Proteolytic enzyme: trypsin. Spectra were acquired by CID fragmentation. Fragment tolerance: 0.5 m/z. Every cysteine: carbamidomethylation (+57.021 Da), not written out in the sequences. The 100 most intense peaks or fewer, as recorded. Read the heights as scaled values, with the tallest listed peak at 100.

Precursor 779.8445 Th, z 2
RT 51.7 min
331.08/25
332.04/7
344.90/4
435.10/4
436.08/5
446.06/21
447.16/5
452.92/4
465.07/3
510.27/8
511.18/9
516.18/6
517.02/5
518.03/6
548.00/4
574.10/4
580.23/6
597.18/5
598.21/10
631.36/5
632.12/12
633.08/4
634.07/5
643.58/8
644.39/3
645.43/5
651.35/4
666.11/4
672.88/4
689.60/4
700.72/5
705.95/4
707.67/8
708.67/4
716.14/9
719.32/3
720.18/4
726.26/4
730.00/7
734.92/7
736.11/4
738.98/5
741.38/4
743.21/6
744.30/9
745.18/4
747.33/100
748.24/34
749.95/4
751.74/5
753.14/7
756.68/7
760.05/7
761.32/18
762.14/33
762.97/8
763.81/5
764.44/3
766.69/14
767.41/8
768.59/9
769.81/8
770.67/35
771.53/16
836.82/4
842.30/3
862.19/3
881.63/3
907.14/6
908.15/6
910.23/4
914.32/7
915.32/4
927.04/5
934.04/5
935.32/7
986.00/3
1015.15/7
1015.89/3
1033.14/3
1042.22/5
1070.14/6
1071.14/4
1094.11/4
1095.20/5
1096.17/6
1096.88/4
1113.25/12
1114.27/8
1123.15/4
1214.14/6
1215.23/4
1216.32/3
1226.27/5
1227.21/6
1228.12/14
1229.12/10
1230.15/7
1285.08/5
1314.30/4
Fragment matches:
mz,ion
331.08,y3+
446.06,y4+
632.12,y5+
344.90,b4+
1113.25,b10+
634.07,b7-H2O+
762.14,b8-H2O+
910.23,b9-NH3+
770.67,p-H2O++
447.16,y4+ iso1
633.08,y5+ iso1
762.97,b8-H2O+ iso1
1114.27,b10+ iso1
Candidate peptides:
#1 SGEAGSYQFWDPSK (99%)
Mods: none
Elemental formula: C70H95N17O24
Theoretical neutral mass: 1557.6736 Da
Precursor error: +0.6 ppm
Backbone bonds with an ion: 4 of 13
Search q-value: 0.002
Measured neutral mass: 1557.674 Da